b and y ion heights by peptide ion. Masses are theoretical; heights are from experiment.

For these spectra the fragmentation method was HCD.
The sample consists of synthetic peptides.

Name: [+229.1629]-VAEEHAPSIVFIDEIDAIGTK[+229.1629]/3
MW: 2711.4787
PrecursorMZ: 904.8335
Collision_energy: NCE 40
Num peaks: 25
329.2386 20 b1
376.2757 86 y1
398.2136 100 b5²⁺
400.2757 15 b2
433.7321 48 b6²⁺
477.3234 17 y2
482.2585 12 b7²⁺
525.7745 51 b8²⁺
529.3184 25 b3
534.3448 71 y3
582.3165 17 b9²⁺
631.8508 27 b10²⁺
647.4290 30 y4
658.3609 76 b4
705.3849 5 b11²⁺
718.4661 29 y5
795.4199 59 b5
819.4404 10 b13²⁺
833.4930 27 y6
866.4570 73 b6
946.5771 7 y7
963.5097 6 b7
1075.6196 6 y8
1190.6466 10 y9
1303.7307 7 y10

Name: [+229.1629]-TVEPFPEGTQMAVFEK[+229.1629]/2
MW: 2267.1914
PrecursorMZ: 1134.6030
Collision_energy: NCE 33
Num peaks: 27
331.2179 37 b1
376.2757 38 y1
430.2863 37 b2
505.3183 18 y2
559.3289 100 b3
652.3867 36 y3
656.3817 12 b4
733.3815 10 y11²⁺
751.4551 16 y4
803.4501 35 b5
806.9158 1 y12²⁺
822.4922 13 y5
855.4421 3 y13²⁺
953.5328 7 y6
1029.5454 6 b7
1081.5913 5 y7
1086.5669 2 b8
1182.6390 2 y8
1187.6146 2 b9
1239.6605 7 y9
1315.6731 2 b10
1368.7031 2 y10
1446.7136 2 b11
1465.7559 12 y11
1517.7507 3 b12
1616.8192 1 b13
1709.8770 6 y13

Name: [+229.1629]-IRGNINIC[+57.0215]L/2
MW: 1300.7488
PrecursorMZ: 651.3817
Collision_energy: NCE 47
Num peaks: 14
132.1019 9 y1
292.1326 31 y2
335.7135 40 b4²⁺
343.2543 21 b1
392.2556 13 b5²⁺
449.2770 100 b6²⁺
499.3554 8 b2
505.8191 4 b7²⁺
556.3768 5 b3
670.4198 27 b4
783.5038 14 b5
897.5468 49 b6
959.5091 1 y8
1010.6309 2 b7

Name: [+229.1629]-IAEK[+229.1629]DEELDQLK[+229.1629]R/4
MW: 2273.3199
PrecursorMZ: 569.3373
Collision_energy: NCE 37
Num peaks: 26
175.1190 21 y1
323.2341 2 y3²⁺
343.2543 7 b1
387.2634 100 y4²⁺
414.2914 3 b2
444.7769 1 y5²⁺
450.7996 5 b4²⁺
501.3189 16 y6²⁺
508.3130 28 b5²⁺
532.3768 1 y2
543.3340 6 b3
565.8402 8 y7²⁺
572.8344 16 b6²⁺
578.0050 5 y10³⁺
621.0192 2 y11³⁺
630.3615 17 y8²⁺
637.3557 34 b7²⁺
644.6982 14 y12³⁺
687.8749 2 y9²⁺
693.8976 9 b8²⁺
700.7433 25 b12³⁺
751.4111 81 b9²⁺
773.5195 2 y4
815.4404 6 b10²⁺
871.9825 1 b11²⁺
966.5438 2 y12²⁺

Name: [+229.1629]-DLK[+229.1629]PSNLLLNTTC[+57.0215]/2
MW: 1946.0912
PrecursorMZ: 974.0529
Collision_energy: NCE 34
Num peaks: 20
179.0485 27 y1
280.0962 23 y2
345.1971 20 b1
381.1439 3 y3
458.2812 6 b2
495.1868 2 y4
557.3370 57 b6²⁺
608.2708 1 y5
613.8791 100 b7²⁺
670.4211 99 b8²⁺
726.9631 41 b9²⁺
783.9846 34 b10²⁺
815.5391 21 b3
834.5084 7 b11²⁺
885.0323 2 b12²⁺
1113.6669 7 b6
1226.7509 7 b7
1339.8350 8 b8
1452.9191 3 b9
1566.9619 2 b10

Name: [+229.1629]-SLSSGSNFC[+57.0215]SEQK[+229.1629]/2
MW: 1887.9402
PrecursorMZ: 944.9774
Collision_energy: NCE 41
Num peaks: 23
317.2022 100 b1
376.2757 63 y1
430.2863 48 b2
504.3343 35 y2
517.3184 44 b3
604.3503 19 b4
633.3769 16 y3
661.3718 21 b5
720.4089 40 y4
748.4039 20 b6
862.4468 38 b7
880.4396 16 y5
1009.5152 16 b8
1027.5081 9 y6
1141.5509 14 y7
1169.5459 7 b9
1228.5830 8 y8
1256.5779 5 b10
1285.6044 5 y9
1372.6365 4 y10
1385.6205 6 b11
1459.6685 5 y11
1513.6791 2 b12

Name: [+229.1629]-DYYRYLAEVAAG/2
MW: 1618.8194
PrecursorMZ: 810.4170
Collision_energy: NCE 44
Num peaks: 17
147.0764 37 y2
218.1135 5 y3
345.1971 100 b1
508.2605 81 b2
552.2898 27 b6²⁺
587.8083 23 b7²⁺
638.3220 88 y11²⁺
652.3297 69 b8²⁺
671.3238 43 b3
701.8638 15 b9²⁺
737.3824 4 b10²⁺
827.4249 6 b4
990.4882 6 b5
1103.5723 7 b6
1174.6094 6 b7
1275.6368 26 y11
1303.6520 12 b8

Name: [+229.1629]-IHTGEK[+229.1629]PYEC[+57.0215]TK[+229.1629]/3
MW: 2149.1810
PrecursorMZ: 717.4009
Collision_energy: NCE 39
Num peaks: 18
343.2543 100 b1
376.2757 33 y1
477.3234 23 y2
480.3132 56 b2
562.8450 47 b6²⁺
581.3608 19 b3
637.3541 49 y3
692.3890 18 y7²⁺
692.9031 32 b8²⁺
757.4244 21 b9²⁺
766.3967 32 y4
767.4249 36 b5
785.4210 42 y9²⁺
835.9448 36 y10²⁺
904.4743 63 y11²⁺
929.4600 14 y5
1026.5127 92 y6
1569.8347 6 y9

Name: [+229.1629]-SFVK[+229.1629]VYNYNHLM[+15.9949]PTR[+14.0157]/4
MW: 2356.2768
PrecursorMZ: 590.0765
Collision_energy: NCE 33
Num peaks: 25
189.1346 12 y1
317.2022 2 b1
324.1809 4 y5²⁺
387.2350 35 y3
392.7104 19 y6²⁺
449.7318 3 y7²⁺
460.8021 19 b4²⁺
464.2707 2 b2
510.3363 29 b5²⁺
531.2635 2 y8²⁺
534.2704 35 y4
563.3391 6 b3
570.9838 63 b10³⁺
591.8680 22 b6²⁺
608.6785 16 b11³⁺
647.3545 28 y5
648.8895 54 b7²⁺
657.6902 13 b12³⁺
723.7238 1 b14³⁺
730.4211 36 b8²⁺
784.4134 7 y6
787.4426 100 b9²⁺
855.9720 9 b10²⁺
898.4564 3 y7
912.5141 1 b11²⁺

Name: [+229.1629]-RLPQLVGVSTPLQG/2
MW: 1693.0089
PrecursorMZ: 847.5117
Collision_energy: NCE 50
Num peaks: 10
204.0979 30 y2
386.2713 90 b1
497.3240 100 b7²⁺
499.3554 15 b2
546.8582 14 b8²⁺
596.4081 19 b3
724.4667 50 b4
837.5508 27 b5
936.6192 16 b6
993.6407 34 b7

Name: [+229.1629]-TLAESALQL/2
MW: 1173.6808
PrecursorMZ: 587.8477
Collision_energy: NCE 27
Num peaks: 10
132.1019 2 y1
260.1605 26 y2
373.2445 4 y3
444.3019 1 b2
515.3391 4 b3
644.3817 9 b4
731.4137 15 b5
802.4508 100 b6
915.5349 58 b7
1043.5934 3 b8

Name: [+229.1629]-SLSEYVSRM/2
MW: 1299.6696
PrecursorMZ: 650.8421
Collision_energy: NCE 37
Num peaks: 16
150.0583 4 y1
306.1594 4 y2
317.2022 22 b1
393.1915 5 y3
430.2863 16 b2
492.2599 4 y4
517.3184 15 b3
576.3165 31 b8²⁺
646.3609 100 b4
655.3232 29 y5
784.3658 6 y6
809.4243 93 b5
871.3978 24 y7
908.4927 32 b6
984.4819 20 y8
995.5247 16 b7

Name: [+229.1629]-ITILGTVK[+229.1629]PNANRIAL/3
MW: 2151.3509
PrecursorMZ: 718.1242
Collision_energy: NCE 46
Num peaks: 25
132.1019 9 y1
203.1390 9 y2
343.2543 90 b1
444.3019 100 b2
472.3242 9 y4
557.3860 57 b3
586.3671 6 y5
613.3826 6 y9²⁺
642.9364 23 b8²⁺
657.4042 9 y6
670.4701 25 b4
727.4915 20 b5
741.9514 6 y12²⁺
748.4843 5 b10²⁺
771.4471 8 y7
798.4933 5 y13²⁺
828.5392 15 b6
841.0243 2 b12²⁺
868.4999 39 y8
927.6076 5 b7
1225.7578 5 y9
1324.8263 4 y10
1425.8739 3 y11
1482.8954 7 y12
1595.9795 5 y13

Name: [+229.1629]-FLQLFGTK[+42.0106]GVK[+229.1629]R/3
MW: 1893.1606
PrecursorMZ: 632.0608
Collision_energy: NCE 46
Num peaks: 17
175.1190 49 y1
377.2386 74 b1
490.3227 56 b2
582.3585 11 y8²⁺
618.3813 100 b3
638.9006 6 y9²⁺
688.4667 14 y4
702.9299 6 y10²⁺
731.4653 28 b4
759.4719 10 y11²⁺
878.5338 10 b5
935.5552 11 b6
959.6199 7 y6
1016.6414 25 y7
1036.6029 8 b7
1163.7098 23 y8
1276.7938 11 y9